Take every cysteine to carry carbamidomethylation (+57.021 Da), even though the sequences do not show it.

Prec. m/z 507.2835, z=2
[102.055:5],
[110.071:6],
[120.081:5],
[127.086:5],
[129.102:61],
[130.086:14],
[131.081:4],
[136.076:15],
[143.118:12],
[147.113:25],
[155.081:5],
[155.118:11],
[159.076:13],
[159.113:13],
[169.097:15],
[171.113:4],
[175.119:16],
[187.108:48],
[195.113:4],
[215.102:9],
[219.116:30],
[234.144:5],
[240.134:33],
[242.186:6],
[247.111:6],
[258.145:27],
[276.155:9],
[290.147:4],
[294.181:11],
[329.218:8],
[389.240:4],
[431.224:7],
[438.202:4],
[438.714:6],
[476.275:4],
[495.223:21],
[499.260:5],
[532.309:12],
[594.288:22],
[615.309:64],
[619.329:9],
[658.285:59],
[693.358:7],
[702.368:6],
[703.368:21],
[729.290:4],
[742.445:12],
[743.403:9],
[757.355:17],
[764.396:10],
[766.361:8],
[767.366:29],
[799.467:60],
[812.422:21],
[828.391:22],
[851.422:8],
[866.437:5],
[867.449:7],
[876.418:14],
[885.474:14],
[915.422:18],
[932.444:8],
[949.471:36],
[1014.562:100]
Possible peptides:
1. DVGPIAGEKK	more likely than not, 80%
2. DVGPIAGKEK	less likely, 10%
These differ by one swap of neighbours.
Neutral mass: 1012.552 Da
Ion assignments for the leading candidate:
mz,ion
147.113,y1
532.309,y5
742.445,y7
799.467,y8
215.102,b2
867.449,b9
129.102,y1-H2O
130.086,y1-NH3
258.145,y5-NH3²⁺
187.108,a2
102.055,immonium E

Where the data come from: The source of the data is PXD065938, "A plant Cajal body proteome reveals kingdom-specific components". Taxon: Nicotiana benthamiana. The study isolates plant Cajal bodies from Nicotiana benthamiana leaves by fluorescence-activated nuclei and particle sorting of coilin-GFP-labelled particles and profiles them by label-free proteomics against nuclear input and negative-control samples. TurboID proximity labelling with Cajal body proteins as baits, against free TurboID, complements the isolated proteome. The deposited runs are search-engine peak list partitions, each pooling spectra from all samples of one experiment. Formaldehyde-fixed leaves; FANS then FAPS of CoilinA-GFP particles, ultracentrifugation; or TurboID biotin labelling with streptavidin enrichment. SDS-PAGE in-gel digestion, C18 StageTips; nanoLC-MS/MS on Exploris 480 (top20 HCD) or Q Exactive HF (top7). Sample details: material: leaf nuclear fractions and isolated Cajal bodies; extract: fluorescence-activated sorted nuclei and particles, crosslink reversed; method: label-free, Orbitrap Exploris 480, top20 HCD; pooled peak list. Digestion protease: trypsin. Note that fragments of known charge are reported as if singly charged.